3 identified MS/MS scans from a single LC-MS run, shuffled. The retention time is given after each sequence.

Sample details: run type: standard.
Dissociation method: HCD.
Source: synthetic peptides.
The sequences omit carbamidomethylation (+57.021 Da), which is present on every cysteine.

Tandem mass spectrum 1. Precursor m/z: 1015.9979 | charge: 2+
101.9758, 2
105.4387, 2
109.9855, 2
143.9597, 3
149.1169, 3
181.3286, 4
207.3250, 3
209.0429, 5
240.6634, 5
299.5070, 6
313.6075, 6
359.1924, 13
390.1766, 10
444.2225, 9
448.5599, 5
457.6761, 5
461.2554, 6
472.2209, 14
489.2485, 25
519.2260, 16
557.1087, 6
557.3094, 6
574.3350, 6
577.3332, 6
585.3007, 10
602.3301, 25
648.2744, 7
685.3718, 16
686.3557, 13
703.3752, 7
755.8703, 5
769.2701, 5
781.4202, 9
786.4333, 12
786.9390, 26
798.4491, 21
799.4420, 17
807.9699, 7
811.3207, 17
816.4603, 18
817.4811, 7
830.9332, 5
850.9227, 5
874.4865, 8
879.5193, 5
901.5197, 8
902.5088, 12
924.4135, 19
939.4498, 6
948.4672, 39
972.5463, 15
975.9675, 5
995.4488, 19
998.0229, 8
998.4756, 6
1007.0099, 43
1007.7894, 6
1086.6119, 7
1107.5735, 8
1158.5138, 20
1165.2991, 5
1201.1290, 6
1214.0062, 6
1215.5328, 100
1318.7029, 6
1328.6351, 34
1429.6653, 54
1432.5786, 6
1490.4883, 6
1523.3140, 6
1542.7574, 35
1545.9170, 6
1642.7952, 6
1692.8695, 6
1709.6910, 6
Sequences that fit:
1. FGANVLTIGYAIYECPDK | very high
Assignments: 359.1924 (y3), 390.1766 (b4), 472.2209 (b5-NH3), 489.2485 (b5), 519.2260 (y4), 574.3350 (a6), 585.3007 (b6-NH3), 602.3301 (b6), 685.3718 (b7-H2O), 686.3557 (b7-NH3), 703.3752 (b7), 798.4491 (b8-H2O), 799.4420 (b8-NH3), 811.3207 (y6), 816.4603 (b8), 924.4135 (y7), 995.4488 (y8), 1107.5735 (b11), 1158.5138 (y9), 1215.5328 (y10), 1429.6653 (y12), 1542.7574 (y13)
RT: 51.4 min

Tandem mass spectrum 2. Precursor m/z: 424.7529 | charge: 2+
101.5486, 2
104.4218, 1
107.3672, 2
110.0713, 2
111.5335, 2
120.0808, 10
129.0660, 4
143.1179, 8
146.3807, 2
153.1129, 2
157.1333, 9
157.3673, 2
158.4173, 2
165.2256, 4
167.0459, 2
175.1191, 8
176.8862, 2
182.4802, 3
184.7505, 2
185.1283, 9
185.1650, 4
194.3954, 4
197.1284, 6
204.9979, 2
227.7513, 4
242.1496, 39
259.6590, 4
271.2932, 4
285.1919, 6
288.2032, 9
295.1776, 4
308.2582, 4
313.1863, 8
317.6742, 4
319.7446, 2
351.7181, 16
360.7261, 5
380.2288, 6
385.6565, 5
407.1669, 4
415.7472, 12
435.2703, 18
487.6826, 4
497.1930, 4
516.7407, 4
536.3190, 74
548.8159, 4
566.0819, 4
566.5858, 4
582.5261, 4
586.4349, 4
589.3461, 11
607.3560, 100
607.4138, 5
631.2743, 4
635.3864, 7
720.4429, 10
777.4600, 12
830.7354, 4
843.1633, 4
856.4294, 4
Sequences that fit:
1. AGLATFLR | very high
Assignments: 120.0808 (imm(F)), 129.0660 (b2), 157.1333 (internal LA-CO), 175.1191 (y1), 185.1283 (internal LA), 242.1496 (b3), 259.6590 (y4-H2O²⁺), 285.1919 (a4), 288.2032 (y2), 295.1776 (b4-H2O), 313.1863 (b4), 351.7181 (y6-H2O²⁺), 360.7261 (y6²⁺), 380.2288 (y7-H2O²⁺), 415.7472 (precursor-H2O²⁺), 435.2703 (y3), 536.3190 (y4), 589.3461 (y5-H2O), 607.3560 (y5), 720.4429 (y6), 777.4600 (y7)
RT: 43.5 min

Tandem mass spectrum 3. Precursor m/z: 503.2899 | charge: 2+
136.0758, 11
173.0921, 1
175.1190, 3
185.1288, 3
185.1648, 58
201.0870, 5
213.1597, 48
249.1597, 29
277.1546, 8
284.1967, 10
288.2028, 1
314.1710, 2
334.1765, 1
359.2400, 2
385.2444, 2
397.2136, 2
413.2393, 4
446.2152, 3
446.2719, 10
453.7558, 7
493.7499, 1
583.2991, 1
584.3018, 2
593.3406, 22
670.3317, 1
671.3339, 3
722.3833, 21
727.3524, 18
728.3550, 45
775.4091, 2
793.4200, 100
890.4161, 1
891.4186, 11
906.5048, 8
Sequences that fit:
1. VLAEFSAIR | very high
Assignments: 173.0921 (internal AE-CO), 175.1190 (y1), 185.1288 (internal LA), 185.1648 (a2), 201.0870 (internal AE), 213.1597 (b2), 284.1967 (b3), 288.2028 (y2), 314.1710 (internal LAE), 359.2400 (y3), 385.2444 (a4), 397.2136 (y7²⁺), 413.2393 (b4), 446.2719 (y4), 453.7558 (y8²⁺), 593.3406 (y5), 722.3833 (y6), 775.4091 (y7-H2O), 793.4200 (y7), 906.5048 (y8)
Another precursor seems to contribute: LYGSFNFR (2+, m/z 502.25): 277.1546 (b2), 334.1765 (b3), 583.2991 (y4), 670.3317 (y5), 727.3524 (y6), 890.4161 (y7)
RT: 37.4 min